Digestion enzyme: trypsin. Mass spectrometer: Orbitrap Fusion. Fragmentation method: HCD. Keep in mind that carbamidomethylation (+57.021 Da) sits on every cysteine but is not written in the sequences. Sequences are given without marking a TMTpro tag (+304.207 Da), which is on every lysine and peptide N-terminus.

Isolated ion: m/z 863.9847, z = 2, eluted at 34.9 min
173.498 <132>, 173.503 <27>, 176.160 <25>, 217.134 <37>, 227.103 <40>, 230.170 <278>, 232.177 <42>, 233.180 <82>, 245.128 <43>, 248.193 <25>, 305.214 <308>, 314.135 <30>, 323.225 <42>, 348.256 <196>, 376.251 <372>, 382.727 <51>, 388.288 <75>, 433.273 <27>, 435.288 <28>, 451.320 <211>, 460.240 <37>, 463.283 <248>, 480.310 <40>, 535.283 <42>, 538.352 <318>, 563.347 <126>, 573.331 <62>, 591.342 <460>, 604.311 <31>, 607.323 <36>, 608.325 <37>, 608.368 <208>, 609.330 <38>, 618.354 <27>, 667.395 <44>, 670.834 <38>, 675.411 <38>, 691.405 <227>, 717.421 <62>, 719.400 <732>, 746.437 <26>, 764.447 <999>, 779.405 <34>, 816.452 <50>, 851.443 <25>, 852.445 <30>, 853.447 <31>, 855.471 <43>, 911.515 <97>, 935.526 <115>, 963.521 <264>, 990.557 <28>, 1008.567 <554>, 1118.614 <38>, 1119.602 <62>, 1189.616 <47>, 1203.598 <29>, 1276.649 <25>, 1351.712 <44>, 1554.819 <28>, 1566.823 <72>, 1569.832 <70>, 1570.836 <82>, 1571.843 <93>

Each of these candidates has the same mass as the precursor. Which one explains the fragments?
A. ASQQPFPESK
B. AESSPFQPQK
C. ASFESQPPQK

A - ASQQPFPESK.

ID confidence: 0.99
Ions assigned: 451.320 y1 +K | 538.352 y2 +S | 667.395 y3 +E | 764.447 y4 +P | 911.515 y5 +F | 1008.567 y6 +P | 1351.712 y9 +SQQ | 376.251 b1 +A | 463.283 b2 +S | 591.342 b3 +Q | 719.400 b4 +Q | 816.452 b5 +P | 963.521 b6 +F | 1189.616 b8 +PE | 1276.649 b9 +S | 746.437 y4-H2O | 990.557 y6-H2O | 1118.614 y7-H2O | 1119.602 y7-NH3 | 573.331 b3-H2O | 348.256 a1 | 435.288 a2 | 563.347 a3 | 691.405 a4 | 935.526 a6 | 855.471 precursor-NH3++ | 217.134 int(PF-CO) | 227.103 int(PE) | 245.128 int(PF) | 314.135 int(PES) | 305.214 whole tag